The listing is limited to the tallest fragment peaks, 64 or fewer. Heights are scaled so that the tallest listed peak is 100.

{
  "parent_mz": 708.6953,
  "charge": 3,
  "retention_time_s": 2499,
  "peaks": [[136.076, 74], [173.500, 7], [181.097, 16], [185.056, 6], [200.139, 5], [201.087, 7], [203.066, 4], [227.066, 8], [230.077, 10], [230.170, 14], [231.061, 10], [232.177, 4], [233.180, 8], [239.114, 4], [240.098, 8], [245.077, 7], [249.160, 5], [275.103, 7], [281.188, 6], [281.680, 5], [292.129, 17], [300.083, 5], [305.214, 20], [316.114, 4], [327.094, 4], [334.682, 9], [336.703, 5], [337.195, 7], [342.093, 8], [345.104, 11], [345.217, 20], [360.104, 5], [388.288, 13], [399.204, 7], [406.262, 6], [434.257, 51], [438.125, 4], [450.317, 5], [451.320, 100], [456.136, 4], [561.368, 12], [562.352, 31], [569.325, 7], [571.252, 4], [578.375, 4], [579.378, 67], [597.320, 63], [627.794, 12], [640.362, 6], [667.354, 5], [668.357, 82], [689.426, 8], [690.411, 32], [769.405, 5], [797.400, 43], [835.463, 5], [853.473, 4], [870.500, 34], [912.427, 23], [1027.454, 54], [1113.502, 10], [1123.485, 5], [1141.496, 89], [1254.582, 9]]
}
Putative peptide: (tmtpro)-EYAEDDNIYQQK(tmtpro), 99%
Modified residues: a TMTpro tag on the N-terminus and a TMTpro tag on K12 | Calculated monoisotopic mass: 2123.0668 Da | Precursor error: -1.3 ppm | Explained intensity: 82% | Bonds covered: 10 of 11 | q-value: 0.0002 | Neutral mass: 2123.064 Da | Residues whose order the peaks leave open: Y9-Q10
Explained peaks:
  451.320 y1
  579.378 y2
  870.500 y4
  434.257 b1
  597.320 b2
  668.357 b3
  797.400 b4
  912.427 b5
  1027.454 b6
  1141.496 b7
  1254.582 b8
  561.368 y2-H2O
  562.352 y2-NH3
  281.680 y2-NH3 2+
  689.426 y3-H2O
  690.411 y3-NH3
  853.473 y4-NH3
  1123.485 b7-H2O
  406.262 a1
  569.325 a2
  640.362 a3
  769.405 a4
  1113.502 a7
  201.087 internal-AE
  203.066 internal-DD-CO
  227.066 internal-ED-H2O
  230.077 internal-DN
  231.061 internal-DD
  245.077 internal-ED
  292.129 internal-YQ
  316.114 internal-AED
  342.093 internal-EDD-H2O
  345.104 internal-DDN
  360.104 internal-EDD
  136.076 immonium Y
  305.214 whole tag

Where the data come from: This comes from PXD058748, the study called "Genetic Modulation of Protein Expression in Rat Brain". Sample: Rattus norvegicus. Sample details: material: whole brain. enzyme=trypsin. Instrument used: Orbitrap Fusion. Fragmentation used: HCD.